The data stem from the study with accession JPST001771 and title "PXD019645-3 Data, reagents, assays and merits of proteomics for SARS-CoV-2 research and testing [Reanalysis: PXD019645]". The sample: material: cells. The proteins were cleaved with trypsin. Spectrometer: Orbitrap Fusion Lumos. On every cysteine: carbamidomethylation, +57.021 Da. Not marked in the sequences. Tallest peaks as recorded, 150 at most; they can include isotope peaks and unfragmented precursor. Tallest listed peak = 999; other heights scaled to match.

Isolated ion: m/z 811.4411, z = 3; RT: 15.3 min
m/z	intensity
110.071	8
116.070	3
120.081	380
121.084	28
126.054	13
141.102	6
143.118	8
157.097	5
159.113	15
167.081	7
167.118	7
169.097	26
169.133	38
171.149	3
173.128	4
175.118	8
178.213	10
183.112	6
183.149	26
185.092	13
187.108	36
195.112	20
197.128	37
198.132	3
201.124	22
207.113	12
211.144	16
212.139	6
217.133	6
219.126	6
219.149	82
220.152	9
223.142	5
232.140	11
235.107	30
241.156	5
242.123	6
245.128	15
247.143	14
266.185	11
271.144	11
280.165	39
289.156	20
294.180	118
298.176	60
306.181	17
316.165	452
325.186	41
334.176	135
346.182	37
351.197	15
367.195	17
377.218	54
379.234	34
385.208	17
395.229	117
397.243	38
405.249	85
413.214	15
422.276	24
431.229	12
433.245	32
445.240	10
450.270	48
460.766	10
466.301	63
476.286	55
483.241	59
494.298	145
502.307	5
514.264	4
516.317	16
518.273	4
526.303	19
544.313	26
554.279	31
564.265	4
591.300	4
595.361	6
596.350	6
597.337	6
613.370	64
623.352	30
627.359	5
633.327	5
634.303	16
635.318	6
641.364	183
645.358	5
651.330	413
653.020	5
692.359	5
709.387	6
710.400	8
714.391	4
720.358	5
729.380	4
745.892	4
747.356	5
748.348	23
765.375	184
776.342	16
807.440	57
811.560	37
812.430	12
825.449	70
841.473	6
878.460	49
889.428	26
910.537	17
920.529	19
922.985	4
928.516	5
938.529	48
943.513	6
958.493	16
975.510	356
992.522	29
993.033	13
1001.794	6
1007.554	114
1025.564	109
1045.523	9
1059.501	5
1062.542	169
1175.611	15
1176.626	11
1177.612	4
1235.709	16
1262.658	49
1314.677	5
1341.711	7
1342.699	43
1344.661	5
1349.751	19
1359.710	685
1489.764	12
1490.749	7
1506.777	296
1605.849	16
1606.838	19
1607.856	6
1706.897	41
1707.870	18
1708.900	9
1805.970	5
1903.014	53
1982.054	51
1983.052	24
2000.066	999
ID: VSFVPPVTVFPSLSPLNPAHNGR (confidence 99%)
PTMs: none
Formula: C113H174N30O30
Calculated monoisotopic mass: 2431.3012 Da
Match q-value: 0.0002
Measured neutral mass: 2431.301 Da
Identified fragments: 110.07 [imm H], 120.08 [imm F], 121.08 [imm F 13C], 157.10 [PS-CO internal], 159.11 [a2], 167.08 [PS-H2O internal], 167.12 [PP-CO internal], 169.10 [b2-H2O], 169.13 [VP-CO internal], 173.13 [VT-CO internal], 175.12 [y1], 183.11 [VT-H2O internal], 183.15 [PL-CO internal], 185.09 [PS internal], 187.11 [b2], 195.11 [PP internal], 197.13 [VP internal], 198.13 [VP internal 13C], 201.12 [VT internal], 207.11 [SF-CO internal], 211.14 [PL internal], 217.13 [FP-CO internal], 219.15 [FV-CO internal], 220.15 [FV-CO internal 13C], 232.14 [y2], 235.11 [SF internal], 242.12 [y4^2], 245.13 [FP internal], 247.14 [FV internal], 280.17 [PVT-H2O internal], 294.18 [VPP internal], 298.18 [PVT internal], 306.18 [a3], 316.17 [b3-H2O], 325.19 [PLN internal], 334.18 [b3], 346.18 [y3], 385.21 [PSLS internal], 395.23 [PPVT internal], 397.24 [PVTV internal], 405.25 [a4], 431.23 [SFVP internal], 433.25 [b4], 483.24 [y4], 494.30 [PPVTV internal], 544.31 [PVTVF internal], 554.28 [y5], 634.30 [y6-NH3], 641.36 [PPVTVF internal], 651.33 [y6], 748.35 [y7-NH3], 765.38 [y7], 878.46 [y8], 975.51 [y9], 1045.52 [y10-NH3], 1062.54 [y10], 1262.66 [y12], 1341.71 [y13-H2O], 1359.71 [y13], 1489.76 [y14-NH3], 1506.78 [y14], 1605.85 [y15], 1606.84 [y15 13C], 1706.90 [y16], 1805.97 [y17], 1903.01 [y18], 1982.05 [y19-H2O], 1983.05 [y19-H2O 13C], 2000.07 [y19]